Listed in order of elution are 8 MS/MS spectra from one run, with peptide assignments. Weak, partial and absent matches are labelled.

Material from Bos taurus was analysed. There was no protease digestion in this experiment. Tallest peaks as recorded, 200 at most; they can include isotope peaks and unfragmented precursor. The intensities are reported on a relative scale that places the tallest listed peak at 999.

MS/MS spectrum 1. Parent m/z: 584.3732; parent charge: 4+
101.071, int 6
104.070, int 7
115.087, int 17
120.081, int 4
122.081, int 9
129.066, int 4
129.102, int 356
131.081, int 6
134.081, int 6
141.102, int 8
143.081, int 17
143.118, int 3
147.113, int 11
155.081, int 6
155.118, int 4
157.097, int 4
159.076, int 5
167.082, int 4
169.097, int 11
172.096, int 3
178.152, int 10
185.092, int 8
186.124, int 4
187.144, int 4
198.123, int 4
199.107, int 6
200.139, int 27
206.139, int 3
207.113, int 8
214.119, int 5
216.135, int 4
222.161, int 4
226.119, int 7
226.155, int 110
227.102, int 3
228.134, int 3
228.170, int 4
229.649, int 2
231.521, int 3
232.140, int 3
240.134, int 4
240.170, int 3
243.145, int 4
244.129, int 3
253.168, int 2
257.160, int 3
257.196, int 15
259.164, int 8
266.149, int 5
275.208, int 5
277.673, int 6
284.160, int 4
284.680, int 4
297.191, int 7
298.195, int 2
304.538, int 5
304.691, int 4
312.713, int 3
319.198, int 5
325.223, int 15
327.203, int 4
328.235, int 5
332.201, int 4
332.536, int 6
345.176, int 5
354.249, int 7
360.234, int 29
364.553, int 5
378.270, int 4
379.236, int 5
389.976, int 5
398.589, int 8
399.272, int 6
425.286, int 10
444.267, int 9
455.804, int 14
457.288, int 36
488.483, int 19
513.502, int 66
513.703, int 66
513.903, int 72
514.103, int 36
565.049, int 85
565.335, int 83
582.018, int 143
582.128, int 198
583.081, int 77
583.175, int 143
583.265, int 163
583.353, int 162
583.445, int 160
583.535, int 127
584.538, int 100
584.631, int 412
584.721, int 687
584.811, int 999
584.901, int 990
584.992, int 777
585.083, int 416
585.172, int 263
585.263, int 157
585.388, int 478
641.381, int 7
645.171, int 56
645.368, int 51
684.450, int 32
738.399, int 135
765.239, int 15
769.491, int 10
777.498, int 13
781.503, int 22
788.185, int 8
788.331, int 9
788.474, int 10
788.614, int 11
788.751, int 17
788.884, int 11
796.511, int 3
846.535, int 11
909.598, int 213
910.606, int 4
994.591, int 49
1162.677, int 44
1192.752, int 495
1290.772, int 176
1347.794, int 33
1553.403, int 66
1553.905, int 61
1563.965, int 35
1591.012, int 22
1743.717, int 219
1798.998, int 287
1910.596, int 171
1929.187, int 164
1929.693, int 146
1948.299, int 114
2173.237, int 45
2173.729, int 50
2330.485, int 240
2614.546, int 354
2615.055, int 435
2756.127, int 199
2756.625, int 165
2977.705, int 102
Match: unassigned
Measured neutral mass: 2333.464 Da

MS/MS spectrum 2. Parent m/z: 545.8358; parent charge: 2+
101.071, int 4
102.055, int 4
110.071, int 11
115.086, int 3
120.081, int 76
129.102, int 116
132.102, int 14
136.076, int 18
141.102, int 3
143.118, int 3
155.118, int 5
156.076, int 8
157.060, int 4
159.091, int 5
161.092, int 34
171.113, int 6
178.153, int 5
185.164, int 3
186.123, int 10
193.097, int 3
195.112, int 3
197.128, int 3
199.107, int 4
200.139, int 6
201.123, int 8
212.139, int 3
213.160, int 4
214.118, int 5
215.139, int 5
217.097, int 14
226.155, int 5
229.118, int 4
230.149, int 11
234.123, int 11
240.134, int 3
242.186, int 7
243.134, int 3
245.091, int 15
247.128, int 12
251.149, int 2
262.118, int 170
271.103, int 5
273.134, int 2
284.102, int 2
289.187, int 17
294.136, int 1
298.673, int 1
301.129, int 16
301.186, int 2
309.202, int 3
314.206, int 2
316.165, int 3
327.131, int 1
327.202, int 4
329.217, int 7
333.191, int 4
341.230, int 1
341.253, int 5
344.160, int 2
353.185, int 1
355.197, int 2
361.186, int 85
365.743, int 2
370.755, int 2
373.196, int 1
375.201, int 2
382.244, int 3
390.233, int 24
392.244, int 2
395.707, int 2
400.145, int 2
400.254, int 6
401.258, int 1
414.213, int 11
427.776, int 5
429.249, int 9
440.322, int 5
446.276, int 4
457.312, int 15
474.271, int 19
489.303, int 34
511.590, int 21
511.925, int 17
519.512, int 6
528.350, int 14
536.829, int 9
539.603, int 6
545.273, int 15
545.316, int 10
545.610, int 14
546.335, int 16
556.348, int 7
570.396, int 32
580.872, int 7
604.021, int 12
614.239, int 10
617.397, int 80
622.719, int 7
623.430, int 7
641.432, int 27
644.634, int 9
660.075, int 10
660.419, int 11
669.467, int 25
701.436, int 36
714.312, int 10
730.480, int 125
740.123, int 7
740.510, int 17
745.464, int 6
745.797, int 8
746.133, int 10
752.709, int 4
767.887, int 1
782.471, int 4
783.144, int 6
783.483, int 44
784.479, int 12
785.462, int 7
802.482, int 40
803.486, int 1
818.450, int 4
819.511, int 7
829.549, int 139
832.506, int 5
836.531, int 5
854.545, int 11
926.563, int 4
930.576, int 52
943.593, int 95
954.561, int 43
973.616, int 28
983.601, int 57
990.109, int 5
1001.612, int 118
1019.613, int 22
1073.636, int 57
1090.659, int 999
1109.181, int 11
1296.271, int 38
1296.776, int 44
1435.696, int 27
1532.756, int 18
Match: FNVLKVTKAA, probability 0.99
Precursor error: +2.2 ppm; Measured neutral mass: 1089.657 Da
Assigned peaks: 161.092 = y2 +AA; 289.187 = y3 +K; 390.233 = y4 +T; 489.303 = y5 +V; 617.397 = y6 +K; 309.202 = y6++; 730.480 = y7 +L; 365.743 = y7++; 829.549 = y8 +V; 943.593 = y9 +N; 262.118 = b2 +FN; 361.186 = b3 +V; 474.271 = b4 +L; 701.436 = b6 +KV; 802.482 = b7 +T; 930.576 = b8 +K; 1001.612 = b9 +A; 926.563 = y9-NH3; 245.091 = b2-NH3; 344.160 = b3-NH3; 983.601 = b9-H2O; 234.123 = a2; 333.191 = a3; 446.276 = a4; 973.616 = a9; 536.829 = precursor-H2O++; 1090.659 = precursor; 185.164 = internal VL-CO; 186.123 = internal NV-CO; 200.139 = internal KA; 201.123 = internal VT; 212.139 = internal TK-H2O; 213.160 = internal VL; 214.118 = internal NV; 230.149 = internal TK; 242.186 = internal LK; 301.186 = internal TKA; 327.202 = internal NVL; 329.217 = internal KVT; 341.253 = internal VLK; 400.254 = internal VTKA; 440.322 = internal VLKV; 457.312 = internal KVTK; 120.081 = imm. F; 401.258 = internal VTKA iso1; 803.486 = b7 iso1

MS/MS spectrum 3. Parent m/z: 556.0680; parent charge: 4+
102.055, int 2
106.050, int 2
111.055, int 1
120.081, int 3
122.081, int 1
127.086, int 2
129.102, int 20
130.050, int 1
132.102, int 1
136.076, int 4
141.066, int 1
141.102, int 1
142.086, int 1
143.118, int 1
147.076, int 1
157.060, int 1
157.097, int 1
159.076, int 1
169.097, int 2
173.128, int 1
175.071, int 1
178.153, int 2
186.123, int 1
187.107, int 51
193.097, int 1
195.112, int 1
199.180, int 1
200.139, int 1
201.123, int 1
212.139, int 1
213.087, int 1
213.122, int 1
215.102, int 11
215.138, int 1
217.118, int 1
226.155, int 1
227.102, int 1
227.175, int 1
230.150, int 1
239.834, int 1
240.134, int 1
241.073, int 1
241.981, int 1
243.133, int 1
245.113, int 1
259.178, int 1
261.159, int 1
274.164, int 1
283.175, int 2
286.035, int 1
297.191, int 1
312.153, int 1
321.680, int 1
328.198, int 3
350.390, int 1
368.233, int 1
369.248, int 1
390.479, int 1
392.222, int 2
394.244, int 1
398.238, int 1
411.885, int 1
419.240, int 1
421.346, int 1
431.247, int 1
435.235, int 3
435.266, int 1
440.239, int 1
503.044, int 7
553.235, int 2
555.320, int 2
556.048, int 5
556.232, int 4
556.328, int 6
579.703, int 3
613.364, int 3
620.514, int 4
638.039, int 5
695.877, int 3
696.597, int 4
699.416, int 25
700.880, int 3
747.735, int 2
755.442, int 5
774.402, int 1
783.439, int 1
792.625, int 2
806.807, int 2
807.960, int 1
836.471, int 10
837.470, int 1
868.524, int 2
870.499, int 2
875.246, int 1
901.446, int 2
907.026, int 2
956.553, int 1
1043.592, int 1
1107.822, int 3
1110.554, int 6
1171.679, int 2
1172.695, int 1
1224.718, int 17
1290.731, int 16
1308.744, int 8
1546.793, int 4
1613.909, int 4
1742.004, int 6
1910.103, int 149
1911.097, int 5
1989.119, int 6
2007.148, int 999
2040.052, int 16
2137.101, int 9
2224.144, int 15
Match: DVPFSGLRKGIRARDQLHR, probability 0.60; else other, probability 0.40
Measured neutral mass: 2220.243 Da
Assigned peaks: 2007.148 = y17; 215.102 = b2 +DV; 312.153 = b3 +P; 699.416 = b13++; 1910.103 = b17; 1989.119 = y17-H2O; 1308.744 = b12-H2O; 187.107 = a2; 186.123 = internal KG; 120.081 = imm. F; 1911.097 = b17 iso1

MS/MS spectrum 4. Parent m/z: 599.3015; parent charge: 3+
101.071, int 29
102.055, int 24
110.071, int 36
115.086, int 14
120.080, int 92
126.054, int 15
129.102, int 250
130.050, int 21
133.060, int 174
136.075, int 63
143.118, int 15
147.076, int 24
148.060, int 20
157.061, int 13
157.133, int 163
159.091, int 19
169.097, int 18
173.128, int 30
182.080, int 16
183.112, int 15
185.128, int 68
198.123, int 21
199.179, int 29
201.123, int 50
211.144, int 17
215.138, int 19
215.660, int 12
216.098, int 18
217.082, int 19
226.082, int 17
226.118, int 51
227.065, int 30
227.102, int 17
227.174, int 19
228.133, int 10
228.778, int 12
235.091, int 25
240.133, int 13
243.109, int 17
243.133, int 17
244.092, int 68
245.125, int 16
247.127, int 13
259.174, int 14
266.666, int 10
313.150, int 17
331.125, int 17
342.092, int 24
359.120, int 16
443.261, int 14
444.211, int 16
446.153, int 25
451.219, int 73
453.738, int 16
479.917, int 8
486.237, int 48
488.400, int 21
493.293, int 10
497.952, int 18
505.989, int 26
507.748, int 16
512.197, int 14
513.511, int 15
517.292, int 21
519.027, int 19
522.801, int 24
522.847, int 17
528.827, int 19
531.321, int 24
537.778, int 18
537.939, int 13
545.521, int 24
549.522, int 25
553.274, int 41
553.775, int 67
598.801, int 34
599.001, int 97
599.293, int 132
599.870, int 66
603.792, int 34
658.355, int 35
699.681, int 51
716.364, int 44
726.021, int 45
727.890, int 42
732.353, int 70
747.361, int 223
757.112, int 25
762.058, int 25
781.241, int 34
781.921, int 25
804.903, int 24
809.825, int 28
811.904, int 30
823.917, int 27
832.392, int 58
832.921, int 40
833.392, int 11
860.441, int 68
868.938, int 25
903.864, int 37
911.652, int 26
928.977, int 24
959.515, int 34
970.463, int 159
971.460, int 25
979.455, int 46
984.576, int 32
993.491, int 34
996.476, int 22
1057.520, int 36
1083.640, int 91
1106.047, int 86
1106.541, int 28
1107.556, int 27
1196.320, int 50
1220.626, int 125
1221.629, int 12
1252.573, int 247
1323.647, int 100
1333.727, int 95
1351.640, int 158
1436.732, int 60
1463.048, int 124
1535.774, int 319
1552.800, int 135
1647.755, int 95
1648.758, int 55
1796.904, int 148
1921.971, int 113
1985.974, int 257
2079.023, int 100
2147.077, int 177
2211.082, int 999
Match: ISNKMEEFKILSDQN, probability 0.98
Precursor error: +0.3 ppm; Taxon: Bos taurus; Measured neutral mass: 1794.883 Da
Assigned peaks: 133.060 = y1 +N; 201.123 = b2 +IS; 443.261 = b4 +NK; 832.392 = b7 +MEE; 979.455 = b8 +F; 1220.626 = b10 +KI; 1333.727 = b11 +L; 1535.774 = b13 +SD; 243.109 = y2-H2O; 244.092 = y2-NH3; 359.120 = y3-NH3; 446.153 = y4-NH3; 183.112 = b2-H2O; 658.355 = b11-H2O++; 173.128 = a2; 101.071 = imm. Q; 102.055 = imm. E; 120.080 = imm. F; 833.392 = b7 iso1; 1221.629 = b10 iso1

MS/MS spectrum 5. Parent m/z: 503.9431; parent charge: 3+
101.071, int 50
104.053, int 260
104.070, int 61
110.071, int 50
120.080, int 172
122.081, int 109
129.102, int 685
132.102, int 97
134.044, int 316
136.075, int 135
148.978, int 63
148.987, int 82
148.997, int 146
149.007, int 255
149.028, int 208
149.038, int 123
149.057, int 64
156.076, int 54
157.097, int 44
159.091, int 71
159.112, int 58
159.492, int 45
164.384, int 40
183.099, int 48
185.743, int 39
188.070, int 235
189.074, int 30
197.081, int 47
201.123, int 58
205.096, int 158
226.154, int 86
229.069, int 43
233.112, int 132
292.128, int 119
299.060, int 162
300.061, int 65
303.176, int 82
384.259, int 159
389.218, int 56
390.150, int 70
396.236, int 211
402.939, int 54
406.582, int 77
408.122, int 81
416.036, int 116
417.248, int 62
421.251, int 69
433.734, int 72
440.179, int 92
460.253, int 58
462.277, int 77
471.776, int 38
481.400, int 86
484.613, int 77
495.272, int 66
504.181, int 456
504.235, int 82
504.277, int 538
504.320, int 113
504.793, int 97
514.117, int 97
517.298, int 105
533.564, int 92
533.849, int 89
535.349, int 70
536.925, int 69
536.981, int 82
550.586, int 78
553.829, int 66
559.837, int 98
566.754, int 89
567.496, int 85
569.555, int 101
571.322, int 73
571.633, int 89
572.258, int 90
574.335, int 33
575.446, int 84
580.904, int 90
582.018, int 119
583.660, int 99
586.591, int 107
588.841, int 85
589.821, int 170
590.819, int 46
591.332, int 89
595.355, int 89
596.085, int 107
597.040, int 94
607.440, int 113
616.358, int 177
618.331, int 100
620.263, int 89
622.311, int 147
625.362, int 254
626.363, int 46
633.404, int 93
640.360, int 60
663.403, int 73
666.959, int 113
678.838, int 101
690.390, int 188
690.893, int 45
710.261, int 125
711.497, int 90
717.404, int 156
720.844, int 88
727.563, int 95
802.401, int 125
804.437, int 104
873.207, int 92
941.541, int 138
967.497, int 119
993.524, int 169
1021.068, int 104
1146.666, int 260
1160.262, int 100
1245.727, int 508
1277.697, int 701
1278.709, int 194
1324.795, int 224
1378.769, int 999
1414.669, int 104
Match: MPKYLNFVKGVVD, probability 0.85; else other, probability 0.15
Precursor error: +0.9 ppm; Taxon: Bos taurus; Measured neutral mass: 1508.807 Da
Assigned peaks: 134.044 = y1 +D; 233.112 = y2 +V; 517.298 = y5 +KGV; 616.358 = y6 +V; 1378.769 = y12; 993.524 = b8; 589.821 = b10++ +KG; 1277.697 = b11 +V; 384.259 = internal VKGV; 389.218 = internal PKY; 104.053 = imm. M; 120.080 = imm. F; 136.075 = imm. Y; 1278.709 = b11 iso1

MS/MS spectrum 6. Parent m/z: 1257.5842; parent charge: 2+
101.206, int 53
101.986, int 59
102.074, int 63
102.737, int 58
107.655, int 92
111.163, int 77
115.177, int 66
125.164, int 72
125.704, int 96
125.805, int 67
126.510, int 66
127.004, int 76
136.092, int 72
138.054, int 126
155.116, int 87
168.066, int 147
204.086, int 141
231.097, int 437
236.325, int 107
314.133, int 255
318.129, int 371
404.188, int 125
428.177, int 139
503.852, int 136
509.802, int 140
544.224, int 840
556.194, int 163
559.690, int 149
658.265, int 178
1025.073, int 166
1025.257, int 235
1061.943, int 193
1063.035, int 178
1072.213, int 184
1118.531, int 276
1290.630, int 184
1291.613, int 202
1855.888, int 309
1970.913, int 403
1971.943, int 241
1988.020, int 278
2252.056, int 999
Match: DFPSGSSSSSATIYKIDINPESPD, probability 0.90
Precursor error: +3.7 ppm; Taxon: Bos taurus; Measured neutral mass: 2513.154 Da
Assigned peaks: 231.097 = y2 +PD; 318.129 = y3 +S; 544.224 = y5 +PE; 658.265 = y6 +N; 2252.056 = y22; 1970.913 = b19; 314.133 = internal PES; 428.177 = internal NPES

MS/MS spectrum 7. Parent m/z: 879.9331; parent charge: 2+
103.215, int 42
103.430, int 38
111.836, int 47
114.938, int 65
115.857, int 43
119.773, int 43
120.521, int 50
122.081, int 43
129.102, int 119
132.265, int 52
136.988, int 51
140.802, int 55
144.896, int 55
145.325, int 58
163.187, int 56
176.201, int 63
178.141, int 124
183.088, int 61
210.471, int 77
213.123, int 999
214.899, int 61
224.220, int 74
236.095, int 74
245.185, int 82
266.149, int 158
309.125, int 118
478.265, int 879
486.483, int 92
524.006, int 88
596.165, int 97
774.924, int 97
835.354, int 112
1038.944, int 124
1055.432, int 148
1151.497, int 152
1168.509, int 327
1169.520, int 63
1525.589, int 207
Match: IENEDYAGYIIPPAPP, probability 0.90
Precursor error: +0.2 ppm; Taxon: Bos taurus; Measured neutral mass: 1757.852 Da
Assigned peaks: 213.123 = y2 +PP; 478.265 = y5 +PPA; 835.354 = b7; 1055.432 = b9 +GY; 1168.509 = b10 +I; 266.149 = y3-H2O; 1151.497 = b10-NH3; 1169.520 = b10 iso1

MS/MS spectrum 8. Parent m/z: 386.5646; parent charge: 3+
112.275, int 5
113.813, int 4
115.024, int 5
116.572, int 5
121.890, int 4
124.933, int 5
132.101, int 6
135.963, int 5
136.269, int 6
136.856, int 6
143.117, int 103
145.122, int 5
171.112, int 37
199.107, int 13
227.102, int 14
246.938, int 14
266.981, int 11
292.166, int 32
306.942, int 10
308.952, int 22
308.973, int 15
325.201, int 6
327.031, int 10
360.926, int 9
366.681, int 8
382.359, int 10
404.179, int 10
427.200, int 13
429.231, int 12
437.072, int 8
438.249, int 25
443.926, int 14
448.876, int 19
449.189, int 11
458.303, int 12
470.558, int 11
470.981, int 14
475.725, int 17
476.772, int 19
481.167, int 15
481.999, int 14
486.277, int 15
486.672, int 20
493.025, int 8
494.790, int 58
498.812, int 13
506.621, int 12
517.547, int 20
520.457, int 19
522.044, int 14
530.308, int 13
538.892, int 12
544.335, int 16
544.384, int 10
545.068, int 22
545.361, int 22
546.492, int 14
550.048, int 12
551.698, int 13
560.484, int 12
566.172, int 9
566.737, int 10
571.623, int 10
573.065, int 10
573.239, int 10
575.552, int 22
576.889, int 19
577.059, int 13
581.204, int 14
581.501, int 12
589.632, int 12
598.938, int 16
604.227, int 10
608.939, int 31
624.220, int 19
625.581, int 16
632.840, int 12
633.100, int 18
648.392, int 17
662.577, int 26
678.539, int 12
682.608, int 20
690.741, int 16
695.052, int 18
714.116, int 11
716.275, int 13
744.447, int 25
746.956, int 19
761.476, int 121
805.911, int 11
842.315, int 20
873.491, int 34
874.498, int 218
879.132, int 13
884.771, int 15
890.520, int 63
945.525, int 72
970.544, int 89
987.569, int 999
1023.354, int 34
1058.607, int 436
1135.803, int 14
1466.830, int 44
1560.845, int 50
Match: VAPEFRRLGL, probability 0.95
Precursor error: +0.3 ppm; Taxon: Bos taurus; Measured neutral mass: 1156.672 Da
Assigned peaks: 132.101 = y1 +L; 458.303 = y4 +RLG; 761.476 = y6 +FR; 890.520 = y7 +E; 987.569 = y8 +P; 1058.607 = y9 +A; 171.112 = b2 +VA; 744.447 = y6-NH3; 873.491 = y7-NH3; 970.544 = y8-NH3; 476.772 = b8-NH3++; 143.117 = a2; 199.107 = internal PE-CO; 227.102 = internal PE